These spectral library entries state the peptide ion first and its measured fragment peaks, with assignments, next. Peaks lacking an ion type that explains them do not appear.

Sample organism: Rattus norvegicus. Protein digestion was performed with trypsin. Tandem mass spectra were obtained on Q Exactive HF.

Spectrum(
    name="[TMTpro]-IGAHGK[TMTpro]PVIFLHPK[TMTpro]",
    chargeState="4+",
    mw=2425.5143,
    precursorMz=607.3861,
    mzs=np.array([110.071,120.081,169.133,197.128,305.215,310.213,418.298,451.320,546.362,548.373,667.421,683.416,685.431,740.438,945.585,1144.745,1172.740,1254.790,1269.793,1340.866,1368.860,1453.951,1481.946,1601.018,1629.014,1714.102,1742.098,1851.163,1879.159]),
    intensities=np.array([52.2,2.5,2.8,2.8,7.2,2.3,4.8,15.8,12.2,100.0,4.8,7.6,5.6,5.4,2.3,6.4,53.6,5.6,5.6,23.9,53.8,15.0,49.4,19.5,58.3,9.8,29.1,4.9,6.7]),
    ann=["immonium H","immonium F","internal-PV-CO","internal-PV","cleaved tag","internal-PVI","b1","y1","b3","y2","y3-H2O","b4","y3","b5","y5","a6","b6","y8","b7","a8","b8","a9","b9","a10","b10","a11","b11","a12","b12"]
)
Confidence: secure, 99%

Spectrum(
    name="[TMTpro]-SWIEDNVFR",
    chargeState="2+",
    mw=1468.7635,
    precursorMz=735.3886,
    mzs=np.array([112.087,120.081,158.092,159.092,175.119,305.161,305.215,322.187,392.246,518.272,535.299,578.325,650.326,691.410,779.368,820.453,892.453,935.479,1049.522,1078.533,1148.592,1469.767]),
    intensities=np.array([5.2,27.2,9.8,5.8,64.6,12.0,16.7,6.6,16.1,10.0,81.8,16.3,19.7,16.1,7.1,10.5,9.2,23.5,22.9,14.1,7.2,100.0]),
    ann=["immonium R-NH3","immonium F","y1-NH3","immonium W","y1","y2-NH3","cleaved tag","y2","b1","y4-NH3","y4","b2","y5","b3","y6","b4","y7","b5","b6","y8","b7","p"]
)
Confidence: secure, 99%